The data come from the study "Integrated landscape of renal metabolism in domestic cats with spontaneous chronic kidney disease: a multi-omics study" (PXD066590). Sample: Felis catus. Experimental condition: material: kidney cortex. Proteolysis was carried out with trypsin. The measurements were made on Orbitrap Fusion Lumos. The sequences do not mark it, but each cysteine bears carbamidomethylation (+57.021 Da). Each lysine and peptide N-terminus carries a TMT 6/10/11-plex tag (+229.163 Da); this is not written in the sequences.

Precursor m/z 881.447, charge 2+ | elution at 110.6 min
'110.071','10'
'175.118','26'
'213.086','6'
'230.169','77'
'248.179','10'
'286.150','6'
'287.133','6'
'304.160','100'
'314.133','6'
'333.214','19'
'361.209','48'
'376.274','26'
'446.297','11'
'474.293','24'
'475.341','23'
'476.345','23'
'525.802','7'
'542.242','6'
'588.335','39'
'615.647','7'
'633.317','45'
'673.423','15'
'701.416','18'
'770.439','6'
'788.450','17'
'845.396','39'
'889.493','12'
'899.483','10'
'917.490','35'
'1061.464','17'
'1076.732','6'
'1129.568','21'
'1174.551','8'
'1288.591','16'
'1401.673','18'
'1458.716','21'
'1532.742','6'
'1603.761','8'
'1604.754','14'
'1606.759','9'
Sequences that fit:
1. MINLSEPDTIDER, 99%
Matched intensity: 82%
Bond coverage: 9 of 12
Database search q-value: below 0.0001
From protein: Plastin 1 (PLS1, A0ABI7YV17)
Position in protein: 261-273
Measured neutral mass: 1760.879 Da
Identified fragments: {"y2": 304.160, "intact tag": 230.169, "b1": 361.209, "y5": 633.317, "y7": 845.396, "b3": 588.335, "b6": 917.490, "y1": 175.118, "b2": 474.293, "b11": 1458.716, "b8": 1129.568, "a1": 333.214, "y12": 1401.673, "b4": 701.416, "b5": 788.450, "y9": 1061.464, "y11": 1288.591, "a4": 673.423, "a6": 889.493, "a2": 446.297, "b6-H2O": 899.483, "y10": 1174.551, "int PDTID": 542.242, "int PD": 213.086, "y2-H2O": 286.150, "int SEP": 314.133, "b5-H2O": 770.439, "y2-NH3": 287.133}